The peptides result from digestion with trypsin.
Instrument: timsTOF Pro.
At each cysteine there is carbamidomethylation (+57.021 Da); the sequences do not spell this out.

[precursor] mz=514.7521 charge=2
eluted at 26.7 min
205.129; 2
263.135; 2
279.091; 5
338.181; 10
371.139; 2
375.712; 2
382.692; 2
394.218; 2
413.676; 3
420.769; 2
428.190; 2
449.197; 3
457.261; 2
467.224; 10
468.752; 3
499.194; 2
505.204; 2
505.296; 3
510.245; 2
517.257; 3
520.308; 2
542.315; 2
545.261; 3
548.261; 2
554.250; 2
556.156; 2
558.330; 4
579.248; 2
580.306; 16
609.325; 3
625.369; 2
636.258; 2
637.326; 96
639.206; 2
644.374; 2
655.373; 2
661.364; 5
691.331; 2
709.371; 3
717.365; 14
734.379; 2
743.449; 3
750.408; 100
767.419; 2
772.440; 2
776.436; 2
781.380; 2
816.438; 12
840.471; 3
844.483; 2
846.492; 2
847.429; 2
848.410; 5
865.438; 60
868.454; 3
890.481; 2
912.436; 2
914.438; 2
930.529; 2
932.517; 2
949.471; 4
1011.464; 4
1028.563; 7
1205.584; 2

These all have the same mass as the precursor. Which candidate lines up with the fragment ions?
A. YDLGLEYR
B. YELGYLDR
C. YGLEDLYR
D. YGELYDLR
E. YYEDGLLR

YDLGLEYR (A).

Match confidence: firm, 99%
Peak labels: 338.18 y2 | 467.22 y3 | 580.31 y4 | 637.33 y5 | 750.41 y6 | 375.71 y6(2+) | 865.44 y7 | 449.20 b4 | 691.33 b6 | 847.43 y7-H2O | 848.41 y7-NH3